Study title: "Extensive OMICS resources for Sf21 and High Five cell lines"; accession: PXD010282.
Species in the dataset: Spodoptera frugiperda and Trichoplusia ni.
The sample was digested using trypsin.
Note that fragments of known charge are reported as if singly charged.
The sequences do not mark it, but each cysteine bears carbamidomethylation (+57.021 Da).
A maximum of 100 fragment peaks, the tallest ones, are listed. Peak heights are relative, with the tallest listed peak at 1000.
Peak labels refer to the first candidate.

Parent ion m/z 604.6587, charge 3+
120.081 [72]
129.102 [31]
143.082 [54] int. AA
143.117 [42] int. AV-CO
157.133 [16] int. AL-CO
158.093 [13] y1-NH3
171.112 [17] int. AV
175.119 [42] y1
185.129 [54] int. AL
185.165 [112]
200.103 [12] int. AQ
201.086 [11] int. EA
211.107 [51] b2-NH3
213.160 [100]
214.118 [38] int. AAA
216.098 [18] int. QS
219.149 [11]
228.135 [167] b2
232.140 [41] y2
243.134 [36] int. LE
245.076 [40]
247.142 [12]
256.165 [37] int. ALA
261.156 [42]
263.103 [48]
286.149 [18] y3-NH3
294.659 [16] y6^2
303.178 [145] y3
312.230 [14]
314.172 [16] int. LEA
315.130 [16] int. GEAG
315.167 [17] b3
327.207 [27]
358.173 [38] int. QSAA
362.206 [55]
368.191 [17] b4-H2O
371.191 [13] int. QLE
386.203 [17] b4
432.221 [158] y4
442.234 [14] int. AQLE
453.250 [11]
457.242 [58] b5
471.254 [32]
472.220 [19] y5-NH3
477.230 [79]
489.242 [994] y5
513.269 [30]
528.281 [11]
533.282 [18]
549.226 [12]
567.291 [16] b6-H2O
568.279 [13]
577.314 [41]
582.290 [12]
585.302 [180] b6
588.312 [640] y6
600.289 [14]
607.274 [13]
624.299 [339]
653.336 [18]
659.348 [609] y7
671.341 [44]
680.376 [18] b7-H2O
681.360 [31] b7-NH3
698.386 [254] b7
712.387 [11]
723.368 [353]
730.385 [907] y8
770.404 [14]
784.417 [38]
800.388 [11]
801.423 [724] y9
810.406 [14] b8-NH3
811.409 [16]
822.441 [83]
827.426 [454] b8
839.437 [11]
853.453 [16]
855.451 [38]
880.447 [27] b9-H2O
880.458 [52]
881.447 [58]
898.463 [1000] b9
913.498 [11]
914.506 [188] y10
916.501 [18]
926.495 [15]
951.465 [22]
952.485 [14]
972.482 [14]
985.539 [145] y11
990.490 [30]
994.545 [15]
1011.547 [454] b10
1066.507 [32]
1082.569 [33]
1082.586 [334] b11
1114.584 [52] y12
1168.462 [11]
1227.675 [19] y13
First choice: VQSAAQLEALAAAVGEAGR [near certain]
Modified residues: none | Theoretical neutral mass: 1810.9537 Da | Matched intensity: 79% | Cleavages seen: 17 of 18 | Protein: Rab GTPase-binding effector protein 1 isoform X1 (LOC113502180, A0A7E5WFD3) | Precursor neutral mass: 1810.954 Da